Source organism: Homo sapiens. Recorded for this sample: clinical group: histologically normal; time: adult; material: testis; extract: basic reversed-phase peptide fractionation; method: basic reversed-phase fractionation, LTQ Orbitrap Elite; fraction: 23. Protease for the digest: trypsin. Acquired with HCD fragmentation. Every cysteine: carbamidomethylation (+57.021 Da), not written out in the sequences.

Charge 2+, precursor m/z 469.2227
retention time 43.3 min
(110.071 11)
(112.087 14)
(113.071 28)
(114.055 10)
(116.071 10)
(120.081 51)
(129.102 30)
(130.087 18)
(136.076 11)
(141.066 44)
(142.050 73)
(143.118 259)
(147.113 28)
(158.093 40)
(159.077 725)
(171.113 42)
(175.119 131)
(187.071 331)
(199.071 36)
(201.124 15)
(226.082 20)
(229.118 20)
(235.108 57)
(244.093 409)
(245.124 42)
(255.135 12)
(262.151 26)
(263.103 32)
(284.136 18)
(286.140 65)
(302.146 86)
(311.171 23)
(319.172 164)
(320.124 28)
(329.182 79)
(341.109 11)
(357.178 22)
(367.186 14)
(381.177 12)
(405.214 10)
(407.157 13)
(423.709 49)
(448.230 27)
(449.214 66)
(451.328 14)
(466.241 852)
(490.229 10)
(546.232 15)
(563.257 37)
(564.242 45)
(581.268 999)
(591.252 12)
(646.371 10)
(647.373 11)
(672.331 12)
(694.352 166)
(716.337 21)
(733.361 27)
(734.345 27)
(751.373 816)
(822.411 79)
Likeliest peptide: N(deam)AGIDFGSR, very strong
Monoisotopic mass: 936.4301 Da
Explained intensity: 92%
Backbone bonds with an ion: 8 of 8
Organism: Homo sapiens
Measured neutral mass: 936.431 Da
Assigned peaks: 112.087 [imm R-NH3], 120.081 [imm F], 143.118 [GI-CO internal], 158.093 [y1-NH3], 159.077 [a2], 171.113 [GI internal], 175.119 [y1], 187.071 [b2], 201.124 [ID-CO internal], 226.082 [b3-H2O], 229.118 [ID internal], 235.108 [DF-CO internal], 244.093 [b3], 245.124 [y2-NH3], 262.151 [y2], 263.103 [DF internal], 286.140 [GID internal], 302.146 [y3-NH3], 319.172 [y3], 320.124 [DFG internal], 329.182 [a4], 357.178 [b4], 367.186 [y7-H2O(2+)], 407.157 [DFGS internal], 448.230 [y4-H2O], 449.214 [y4-NH3], 466.241 [y4], 563.257 [y5-H2O], 564.242 [y5-NH3], 581.268 [y5], 694.352 [y6], 733.361 [y7-H2O], 734.345 [y7-NH3], 751.373 [y7], 822.411 [y8]